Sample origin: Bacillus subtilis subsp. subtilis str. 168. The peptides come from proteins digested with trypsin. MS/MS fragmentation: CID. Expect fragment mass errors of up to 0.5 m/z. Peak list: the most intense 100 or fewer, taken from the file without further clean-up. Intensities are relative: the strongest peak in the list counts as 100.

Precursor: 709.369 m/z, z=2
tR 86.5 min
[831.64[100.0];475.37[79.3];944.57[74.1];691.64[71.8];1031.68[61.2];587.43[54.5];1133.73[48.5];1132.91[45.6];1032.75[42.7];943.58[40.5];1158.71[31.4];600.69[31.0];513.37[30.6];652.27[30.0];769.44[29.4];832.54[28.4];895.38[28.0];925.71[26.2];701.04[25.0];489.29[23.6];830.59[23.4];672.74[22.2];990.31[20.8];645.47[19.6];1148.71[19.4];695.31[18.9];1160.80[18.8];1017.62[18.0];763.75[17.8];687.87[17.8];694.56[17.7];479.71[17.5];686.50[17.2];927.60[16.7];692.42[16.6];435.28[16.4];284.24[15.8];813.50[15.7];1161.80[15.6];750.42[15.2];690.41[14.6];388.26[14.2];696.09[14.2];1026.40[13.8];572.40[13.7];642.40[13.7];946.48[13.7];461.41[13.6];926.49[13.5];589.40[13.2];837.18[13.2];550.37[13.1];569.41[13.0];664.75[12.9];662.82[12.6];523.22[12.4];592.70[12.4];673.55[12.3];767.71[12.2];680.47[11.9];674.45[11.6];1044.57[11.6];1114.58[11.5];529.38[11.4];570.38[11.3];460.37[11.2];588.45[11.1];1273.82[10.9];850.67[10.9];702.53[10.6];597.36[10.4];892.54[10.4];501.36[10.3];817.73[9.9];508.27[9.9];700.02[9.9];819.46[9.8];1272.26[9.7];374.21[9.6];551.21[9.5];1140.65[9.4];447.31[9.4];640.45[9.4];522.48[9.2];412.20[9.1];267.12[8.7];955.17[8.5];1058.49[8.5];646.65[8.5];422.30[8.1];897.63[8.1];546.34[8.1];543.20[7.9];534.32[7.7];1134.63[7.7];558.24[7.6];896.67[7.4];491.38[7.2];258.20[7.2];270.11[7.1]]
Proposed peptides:
#1 AWESLENITNLK - confident
Modifications: none
Theoretical neutral mass: 1416.7249 Da
Share of listed intensity explained: 35%
Taxon: Bacillus subtilis
Fragment annotation: {"258.20": "b2+", "475.37": "y4+", "569.41": "b5-H2O+", "587.43": "b5+", "588.45": "y5+", "702.53": "y6+", "813.50": "b7-NH3+", "830.59": "b7+", "831.64": "y7+", "832.54": "y7+ isotope", "927.60": "y8-NH3+", "943.58": "b8+", "944.57": "y8+", "1031.68": "y9+", "1032.75": "y9+ isotope", "1044.57": "b9+", "1140.65": "b10-H2O+", "1158.71": "b10+", "1160.80": "y10+", "1161.80": "y10+ isotope"}